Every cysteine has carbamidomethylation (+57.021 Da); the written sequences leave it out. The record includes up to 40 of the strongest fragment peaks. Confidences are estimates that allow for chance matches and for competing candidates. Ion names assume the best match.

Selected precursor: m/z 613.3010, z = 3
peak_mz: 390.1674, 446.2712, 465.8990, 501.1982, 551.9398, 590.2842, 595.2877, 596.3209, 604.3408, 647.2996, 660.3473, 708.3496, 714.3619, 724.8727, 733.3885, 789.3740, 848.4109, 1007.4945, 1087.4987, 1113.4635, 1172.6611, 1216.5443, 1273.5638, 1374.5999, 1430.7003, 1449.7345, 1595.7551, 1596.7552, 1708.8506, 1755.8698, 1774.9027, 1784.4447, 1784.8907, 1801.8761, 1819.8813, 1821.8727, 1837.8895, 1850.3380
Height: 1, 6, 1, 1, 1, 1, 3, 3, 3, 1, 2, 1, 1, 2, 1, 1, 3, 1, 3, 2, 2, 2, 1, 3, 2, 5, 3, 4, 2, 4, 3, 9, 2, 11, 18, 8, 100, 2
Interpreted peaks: 446.2712 [y4] | 604.3408 [y6] | 733.3885 [y7] | 848.4109 [y8] | 660.3473 [y11(2+)] | 724.8727 [y12(2+)] | 1595.7551 [y13] | 1708.8506 [y14] | 390.1674 [b3] | 1430.7003 [y12-H2O] | 789.3740 [y13-H2O(2+)] | 501.1982 [b4-H2O] | 1087.4987 [b8-H2O] | 1216.5443 [b9-H2O] | 1273.5638 [b10-H2O] | 1374.5999 [b11-H2O] | 1837.8895 [precursor] | 1596.7552 [y13 M+1]
Top hit: ELM[Oxidation]EEK[hydroxyisobutyryl]KDEGTGTLR (prob. 50%) / ELM[Oxidation]EEKK[hydroxyisobutyryl]DEGTGTLR (prob. 35%)
Same sequence; the site is what is uncertain.
From protein: Talin-1 (Tln1, P26039)
Residues: 132-146

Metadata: The origin of the sample is Mus musculus. Experimental condition: material: kidney. The protein sample was treated with trypsin for digestion. Spectra from timsTOF Pro. Charge deconvolution was applied to those fragments whose charge was readable.